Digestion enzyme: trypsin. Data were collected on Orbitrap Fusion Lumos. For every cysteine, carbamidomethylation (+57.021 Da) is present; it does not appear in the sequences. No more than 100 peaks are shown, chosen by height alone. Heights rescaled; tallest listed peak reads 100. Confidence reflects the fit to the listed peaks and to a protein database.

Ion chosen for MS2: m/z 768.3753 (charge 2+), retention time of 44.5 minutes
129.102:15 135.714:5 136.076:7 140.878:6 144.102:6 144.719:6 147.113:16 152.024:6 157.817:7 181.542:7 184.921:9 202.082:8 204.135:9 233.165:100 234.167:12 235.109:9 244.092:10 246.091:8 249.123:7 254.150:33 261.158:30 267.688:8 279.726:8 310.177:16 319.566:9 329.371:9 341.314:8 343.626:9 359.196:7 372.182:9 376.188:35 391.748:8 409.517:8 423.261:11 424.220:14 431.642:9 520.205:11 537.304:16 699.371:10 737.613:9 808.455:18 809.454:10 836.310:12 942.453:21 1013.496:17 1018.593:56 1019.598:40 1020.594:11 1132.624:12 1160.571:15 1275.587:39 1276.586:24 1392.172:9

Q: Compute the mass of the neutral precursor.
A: Computed: 1534.736 Da. Method: (m/z − 1.00728) × 2.

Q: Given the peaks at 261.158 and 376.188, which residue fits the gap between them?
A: Difference 115.030, in line with aspartate (D) (residue mass 115.027).

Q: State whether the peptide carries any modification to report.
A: No, nothing to report.

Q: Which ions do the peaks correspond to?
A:
147.11  y1
310.18  y2
423.26  y3
699.37  y5
942.45  y7
1013.50  y8
1160.57  y9
1275.59  y10
261.16  b2
376.19  b3
129.10  y1-H2O
233.17  a2
244.09  int. NE
520.21  int. NEFE
136.08  imm. Y
234.17  a2 13C
1276.59  y10 13C

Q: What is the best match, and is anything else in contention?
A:
1) FIDFANEFEIYK, probability 99%
Another precursor seems to contribute: ASIMNPLGTILYGGK (2+, m/z 767.92): y2 204.14, y4 424.22, y5 537.30, y8 808.46, y10 1018.59